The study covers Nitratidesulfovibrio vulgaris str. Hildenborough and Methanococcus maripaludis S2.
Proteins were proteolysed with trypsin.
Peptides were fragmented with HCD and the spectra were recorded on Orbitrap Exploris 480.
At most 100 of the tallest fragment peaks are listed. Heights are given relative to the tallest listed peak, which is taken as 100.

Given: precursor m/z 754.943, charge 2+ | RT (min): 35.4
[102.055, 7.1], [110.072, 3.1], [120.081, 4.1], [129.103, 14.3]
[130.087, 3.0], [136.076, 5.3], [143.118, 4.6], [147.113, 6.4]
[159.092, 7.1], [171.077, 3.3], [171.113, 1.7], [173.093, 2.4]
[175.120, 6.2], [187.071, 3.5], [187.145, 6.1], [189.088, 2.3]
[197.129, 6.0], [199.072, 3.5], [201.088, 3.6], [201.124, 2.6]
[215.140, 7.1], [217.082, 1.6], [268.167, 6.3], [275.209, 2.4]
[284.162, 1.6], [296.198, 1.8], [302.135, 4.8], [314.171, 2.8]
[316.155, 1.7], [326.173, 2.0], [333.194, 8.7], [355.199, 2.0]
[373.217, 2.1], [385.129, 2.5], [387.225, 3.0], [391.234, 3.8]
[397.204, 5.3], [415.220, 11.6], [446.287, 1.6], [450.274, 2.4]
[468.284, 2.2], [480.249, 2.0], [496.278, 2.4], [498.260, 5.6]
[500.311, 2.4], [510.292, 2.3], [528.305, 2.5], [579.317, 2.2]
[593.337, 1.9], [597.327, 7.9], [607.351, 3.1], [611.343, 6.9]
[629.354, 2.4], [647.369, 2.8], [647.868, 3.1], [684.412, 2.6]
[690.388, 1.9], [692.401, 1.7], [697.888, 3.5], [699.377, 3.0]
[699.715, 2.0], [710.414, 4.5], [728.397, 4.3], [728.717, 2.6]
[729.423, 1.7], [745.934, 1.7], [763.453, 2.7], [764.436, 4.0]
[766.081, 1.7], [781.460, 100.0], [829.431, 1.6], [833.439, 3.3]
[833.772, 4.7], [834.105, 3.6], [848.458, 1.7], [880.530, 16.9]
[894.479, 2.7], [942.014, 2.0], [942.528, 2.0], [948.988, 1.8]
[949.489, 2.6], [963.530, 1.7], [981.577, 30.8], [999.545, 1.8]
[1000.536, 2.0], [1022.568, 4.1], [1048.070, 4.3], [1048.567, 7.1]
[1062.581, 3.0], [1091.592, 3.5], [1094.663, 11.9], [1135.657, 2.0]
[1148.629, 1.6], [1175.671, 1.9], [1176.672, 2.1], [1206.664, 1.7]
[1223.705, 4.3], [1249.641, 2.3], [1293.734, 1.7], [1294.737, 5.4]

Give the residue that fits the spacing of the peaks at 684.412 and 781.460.
gap=97.048; residue=proline (P); residue mass=97.053

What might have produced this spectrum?
LTAELTVPPALLDR - confident, 99%

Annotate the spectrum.
* 175.120 = y1
* 684.412 = y6
* 781.460 = y7
* 391.234 = y7++
* 880.530 = y8
* 981.577 = y9
* 1094.663 = y10
* 1223.705 = y11
* 1294.737 = y12
* 215.140 = b2
* 415.220 = b4
* 528.305 = b5
* 629.354 = b6
* 763.453 = y7-H2O
* 764.436 = y7-NH3
* 197.129 = b2-H2O
* 268.167 = b3-H2O
* 510.292 = b5-H2O
* 611.343 = b6-H2O
* 710.414 = b7-H2O
* 187.145 = a2
* 387.225 = a4
* 500.311 = a5
* 745.934 = precursor-H2O++
* 173.093 = int TA
* 201.088 = int AE
* 201.124 = int TV
* 302.135 = int TAE
* 314.171 = int AEL
* 607.351 = int PPALLD
* 102.055 = E immonium